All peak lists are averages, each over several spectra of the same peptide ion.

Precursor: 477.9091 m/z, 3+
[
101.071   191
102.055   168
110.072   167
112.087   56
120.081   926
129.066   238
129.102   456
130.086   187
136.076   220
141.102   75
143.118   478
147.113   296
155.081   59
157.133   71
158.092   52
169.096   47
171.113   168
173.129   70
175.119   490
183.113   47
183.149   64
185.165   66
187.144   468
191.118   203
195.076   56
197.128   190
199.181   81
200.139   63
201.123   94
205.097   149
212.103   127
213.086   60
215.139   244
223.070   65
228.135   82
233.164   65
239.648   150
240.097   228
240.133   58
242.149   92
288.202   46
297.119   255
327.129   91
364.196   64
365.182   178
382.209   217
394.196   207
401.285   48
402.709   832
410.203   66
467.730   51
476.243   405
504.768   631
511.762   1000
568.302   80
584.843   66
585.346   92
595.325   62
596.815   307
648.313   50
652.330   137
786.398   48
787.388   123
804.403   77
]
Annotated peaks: y1 = 175.12, y3(2+) = 239.65, y6(2+) = 402.71, y7(2+) = 476.24, y8(2+) = 511.76, y9(2+) = 568.30, y10(2+) = 596.82, b2 = 240.10, b3 = 297.12, b4 = 410.20, y1-17 = 158.09, y6-18 = 786.40, y6-17 = 787.39, y6-17(2+) = 394.20, y7-17(2+) = 467.73, y11-17(2+) = 652.33, b2-17 = 223.07, a2 = 212.10, a4 = 382.21, int. GI-28 = 143.12, int. GI = 171.11, int. GIA = 242.15, int. PND = 327.13, imm Q = 101.07, imm R-17 = 112.09, imm F = 120.08
Peptide: E[Glu->pyro-Glu]QGIAFPNDFRR [very strong]
Chemical formula: C64H94N20O18 | Calculated mass: 1430.7055 Da | Share of listed intensity explained: 56% | Bond coverage: 7 of 11 | Protein: Lysine--tRNA ligase (lysS, P0A8N3) | Location: 31-42 | Species: Escherichia coli | Order taken from the database: E1-Q2, P7-D9, F10-R11

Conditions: Sample organism: Escherichia coli. Fragmentation was carried out by HCD.